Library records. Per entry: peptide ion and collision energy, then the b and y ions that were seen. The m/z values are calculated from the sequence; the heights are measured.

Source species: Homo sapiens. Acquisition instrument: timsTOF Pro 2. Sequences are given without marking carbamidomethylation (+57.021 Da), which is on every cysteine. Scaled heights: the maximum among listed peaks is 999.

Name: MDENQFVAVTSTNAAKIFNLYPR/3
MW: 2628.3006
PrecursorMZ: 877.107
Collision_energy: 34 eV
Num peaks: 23
247.075 252 b2
376.117 545 b3
435.235 121 y3
490.160 696 b4
548.319 101 y4
596.846 414 y10++
618.219 252 b5
747.907 747 y13++
765.287 293 b6
798.431 636 y14++
809.430 596 y6
847.965 999 y15++
864.356 525 b7
883.483 545 y16++
922.515 212 y7
933.018 939 y17++
1006.552 111 y18++
1034.461 202 b9
1070.581 686 y19++
1098.044 464 b20++
1127.603 232 y20++
1135.509 293 b10
1249.637 394 y22++

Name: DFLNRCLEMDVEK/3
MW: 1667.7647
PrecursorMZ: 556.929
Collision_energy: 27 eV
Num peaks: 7
490.230 929 b4
490.251 697 y4
512.228 941 y8++
590.268 999 b9++
646.331 593 b5
777.376 976 y12++
919.445 883 b7

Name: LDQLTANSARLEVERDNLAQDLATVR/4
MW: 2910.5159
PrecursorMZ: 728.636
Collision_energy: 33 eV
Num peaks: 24
229.118 537 b2
274.187 133 y2
357.177 999 b3
401.725 537 y7++
446.272 606 y4
470.261 635 b4
535.783 208 b10++
559.356 583 y5
571.309 167 b5
642.346 347 b6
656.846 751 b12++
674.383 191 y6
756.389 133 b7
800.426 479 y14++
802.442 266 y7
864.947 659 y15++
873.479 364 y8
921.489 399 y16++
1020.029 358 b18++
1055.548 393 b19++
1119.577 156 b20++
1135.596 445 y20++
1177.091 277 b21++
1312.686 58 b12

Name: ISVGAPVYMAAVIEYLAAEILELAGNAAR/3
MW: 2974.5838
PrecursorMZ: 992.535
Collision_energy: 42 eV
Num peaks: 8
488.258 805 y5
559.295 860 y6
624.372 916 b7
672.379 721 y7
787.435 319 b8
801.421 999 y8
914.505 888 y9
989.512 721 b10

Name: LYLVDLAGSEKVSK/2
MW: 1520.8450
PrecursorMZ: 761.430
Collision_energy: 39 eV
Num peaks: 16
277.155 399 b2
390.239 390 b3
461.308 271 y4
590.351 222 y5
604.334 280 b5
677.383 214 y6
717.418 41 b6
734.404 999 y7
788.455 206 b7
805.441 350 y8
845.477 284 b8
918.525 41 y9
932.509 193 b9
1033.552 259 y10
1132.621 197 y11
1245.705 173 y12

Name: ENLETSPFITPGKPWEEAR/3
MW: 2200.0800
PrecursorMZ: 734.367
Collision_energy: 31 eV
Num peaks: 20
244.093 430 b2
394.190 471 y6++
486.219 317 b4
535.275 772 y9++
585.799 731 y10++
587.267 268 b5
674.299 179 b6
690.321 333 y5
715.875 341 y12++
764.401 763 y13++
787.373 552 y6
807.917 804 y14++
858.441 439 y15++
922.963 999 y16++
972.490 171 y8
978.473 382 b17++
979.505 390 y17++
1036.526 503 y18++
1069.542 268 y9
1170.590 227 y10

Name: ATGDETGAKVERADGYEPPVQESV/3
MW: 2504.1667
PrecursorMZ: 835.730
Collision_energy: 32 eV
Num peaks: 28
334.161 719 y3
345.140 430 b4
462.219 365 y4
474.183 317 b5
561.288 124 y5
575.231 113 b6
643.820 344 b13++
658.341 376 y6
701.334 306 b14++
755.393 929 y7
788.368 344 y14++
811.376 129 b16++
831.384 295 b9
837.902 215 y15++
875.898 999 b17++
884.436 263 y8
924.424 140 b18++
930.453 64 b10
965.979 758 y18++
972.950 118 b19++
1016.503 446 y19++
1022.485 919 b20++
1081.024 290 y20++
1086.514 338 b21++
1138.537 236 y21++
1151.035 290 b22++
1167.048 107 y22++
1194.551 172 b23++

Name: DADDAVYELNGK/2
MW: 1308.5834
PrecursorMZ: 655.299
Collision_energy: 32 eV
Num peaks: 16
302.098 348 b3
318.177 123 y3
417.125 198 b4
431.261 134 y4
488.162 415 b5
560.304 205 y5
587.231 267 b6
723.367 999 y6
750.294 110 b7
822.436 706 y7
879.337 185 b8
893.473 243 y8
992.421 62 b9
1008.500 188 y9
1106.464 51 b10
1123.527 143 y10

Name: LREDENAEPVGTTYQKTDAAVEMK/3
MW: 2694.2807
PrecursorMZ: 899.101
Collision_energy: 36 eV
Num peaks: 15
479.217 950 b8++
506.264 247 y4
514.262 617 b4
648.339 530 y6
692.842 789 y12++
757.348 358 b6
828.385 962 b7
864.413 506 y8
869.938 999 y16++
957.427 284 b8
1024.482 777 b18++
1091.520 666 y20++
1095.519 444 b20++
1120.567 123 y10
1209.575 160 b22++